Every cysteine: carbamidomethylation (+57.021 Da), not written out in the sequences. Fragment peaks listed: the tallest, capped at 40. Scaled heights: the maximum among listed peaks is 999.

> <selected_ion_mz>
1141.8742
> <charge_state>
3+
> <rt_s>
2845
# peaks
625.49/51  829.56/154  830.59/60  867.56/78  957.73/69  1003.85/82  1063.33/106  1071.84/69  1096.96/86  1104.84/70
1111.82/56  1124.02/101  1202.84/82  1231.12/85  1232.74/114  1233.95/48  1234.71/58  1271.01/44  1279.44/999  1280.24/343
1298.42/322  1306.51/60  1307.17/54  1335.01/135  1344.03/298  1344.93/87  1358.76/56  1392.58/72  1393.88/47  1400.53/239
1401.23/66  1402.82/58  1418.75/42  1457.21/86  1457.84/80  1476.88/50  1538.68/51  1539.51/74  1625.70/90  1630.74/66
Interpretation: GYQYLLEPGDFRHWNEWGAFQPQMQAVR (fairly high, 90%)
Mods: none; Share of listed intensity explained: 59%; Bond coverage: 8 of 27; Source protein: Beta-crystallin B1 (Crybb1, Q9WVJ5); Organism: Mus musculus; Neutral mass: 3422.601 Da
Assigned peaks: b5 (625.49), y7 (829.56), y7 13C (830.59), b7 (867.56), y8 (957.73), b16++ (1003.85), b17++ (1096.96), y11 (1232.74), y21++ (1279.44), b21++ (1298.42), y22-H2O++ (1335.01), y22++ (1344.03), y23++ (1400.53), y12 (1418.75), b27++ (1625.70)

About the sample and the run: The sample is from Mus musculus. Retinas lysed in 8 M urea/ammonium bicarbonate, reduced, alkylated, trypsin digested, C18 desalted; nanoLC (BioZen Peptide XB-C18) with positive ESI on LTQ Orbitrap Velos Pro, data-dependent CID MS/MS, label-free quantification. The enzyme used for digestion was trypsin. Instrument of acquisition: LTQ Orbitrap Velos. Low-resolution MS/MS; allow 0.5 m/z on fragment masses.